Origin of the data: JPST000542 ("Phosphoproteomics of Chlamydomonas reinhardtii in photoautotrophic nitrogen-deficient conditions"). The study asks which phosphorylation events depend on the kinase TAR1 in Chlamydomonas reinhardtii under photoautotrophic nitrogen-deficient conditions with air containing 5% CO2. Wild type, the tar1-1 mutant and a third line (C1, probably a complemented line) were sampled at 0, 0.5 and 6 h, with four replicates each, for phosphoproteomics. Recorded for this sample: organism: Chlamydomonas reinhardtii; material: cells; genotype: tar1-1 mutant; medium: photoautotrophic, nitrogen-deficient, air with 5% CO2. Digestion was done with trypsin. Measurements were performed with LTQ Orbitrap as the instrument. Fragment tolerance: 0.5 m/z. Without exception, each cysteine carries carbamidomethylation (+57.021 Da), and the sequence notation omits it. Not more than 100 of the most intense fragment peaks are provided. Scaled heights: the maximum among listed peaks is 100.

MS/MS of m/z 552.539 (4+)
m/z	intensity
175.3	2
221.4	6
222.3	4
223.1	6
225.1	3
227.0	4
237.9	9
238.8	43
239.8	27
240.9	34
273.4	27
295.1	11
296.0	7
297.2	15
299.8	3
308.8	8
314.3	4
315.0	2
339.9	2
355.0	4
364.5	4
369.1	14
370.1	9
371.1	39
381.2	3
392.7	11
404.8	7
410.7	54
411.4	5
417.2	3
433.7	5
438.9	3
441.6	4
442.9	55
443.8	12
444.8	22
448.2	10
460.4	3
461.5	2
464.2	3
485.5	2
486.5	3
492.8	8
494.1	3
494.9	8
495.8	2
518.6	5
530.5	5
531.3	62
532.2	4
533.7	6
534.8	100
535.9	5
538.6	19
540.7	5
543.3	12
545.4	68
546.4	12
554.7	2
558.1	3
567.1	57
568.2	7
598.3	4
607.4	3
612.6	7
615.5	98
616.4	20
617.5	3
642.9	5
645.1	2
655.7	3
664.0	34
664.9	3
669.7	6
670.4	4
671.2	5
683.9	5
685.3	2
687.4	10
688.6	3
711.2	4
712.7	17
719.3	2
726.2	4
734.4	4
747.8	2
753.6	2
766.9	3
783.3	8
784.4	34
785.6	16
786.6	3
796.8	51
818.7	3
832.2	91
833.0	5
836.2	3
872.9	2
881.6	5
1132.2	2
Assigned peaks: 175.3 (y1) | 448.2 (y4) | 545.4 (y5) | 273.4 (y5++) | 308.8 (y6++) | 687.4 (y7) | 784.4 (y8) | 392.7 (y8++) | 881.6 (y9) | 538.6 (y11++) | 567.1 (b9++) | 615.5 (b10++) | 664.0 (b11++) | 796.8 (b14++) | 531.3 (b14+++) | 832.2 (b15++) | 598.3 (y6-H2O) | 297.2 (b3-H3PO4) | 783.3 (b15-H3PO4++) | 410.7 (b10+++ or b11-H3PO4+++) | 442.9 (b11+++ or b12-H3PO4+++) | 712.7 (b12++ or y19+++) | 546.4 (y5 isotope) | 785.6 (y8 isotope)
Hits:
* ARS[Phospho]REPELLPPPPAAPSSVR: 99%
Mods: phosphorylation on S3
Molecular formula: C93H156N29O31P
Calculated monoisotopic mass: 2206.1260 Da
Matched intensity: 56%
Bond coverage: 9 of 19
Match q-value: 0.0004